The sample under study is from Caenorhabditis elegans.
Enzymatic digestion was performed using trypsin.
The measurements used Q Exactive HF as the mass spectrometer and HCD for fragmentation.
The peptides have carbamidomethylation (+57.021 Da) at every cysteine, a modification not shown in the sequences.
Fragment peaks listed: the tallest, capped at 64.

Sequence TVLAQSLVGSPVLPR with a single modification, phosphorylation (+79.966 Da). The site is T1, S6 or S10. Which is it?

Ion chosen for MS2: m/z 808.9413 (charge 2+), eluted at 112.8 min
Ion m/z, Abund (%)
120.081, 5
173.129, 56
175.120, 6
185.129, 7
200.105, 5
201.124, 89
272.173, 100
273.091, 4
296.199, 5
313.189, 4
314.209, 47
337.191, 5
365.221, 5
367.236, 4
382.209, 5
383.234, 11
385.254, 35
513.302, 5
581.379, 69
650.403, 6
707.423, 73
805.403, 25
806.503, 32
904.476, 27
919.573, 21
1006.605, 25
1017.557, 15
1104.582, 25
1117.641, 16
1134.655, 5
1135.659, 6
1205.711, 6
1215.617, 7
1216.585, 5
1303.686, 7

The modification must be on S10, not on S6, to fit y7 at 805.403, y8 at 904.476 and y9 at 1017.557. Compatible with b2 at 201.124, b3 at 314.209 and y8 at 904.476: S10. Not compatible: T1. site: S10 | peptide: TVLAQSLVGS(ph)PVLPR.

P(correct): 99%
Fragment matches: 272.17 y2, 201.12 b2, 707.42 y7-H3PO4, 581.38 y5, 173.13 a2, 314.21 b3, 385.25 y3, 806.50 y8-H3PO4, 904.48 y8, 1006.61 y10-H3PO4, 805.40 y7, 1104.58 y10, 919.57 y9-H3PO4, 1017.56 y9, 1215.62 b12-NH3, 1303.69 y12, 185.13 internal LA, 175.12 y1, 1205.71 y12-H3PO4, 1135.66 b12-H3PO4 isotope, 650.40 y6-H3PO4, 200.11 internal AQ, 1134.66 b12-H3PO4, 513.30 b5, 296.20 b3-H2O, 367.24 b4-H2O, 313.19 internal LAQ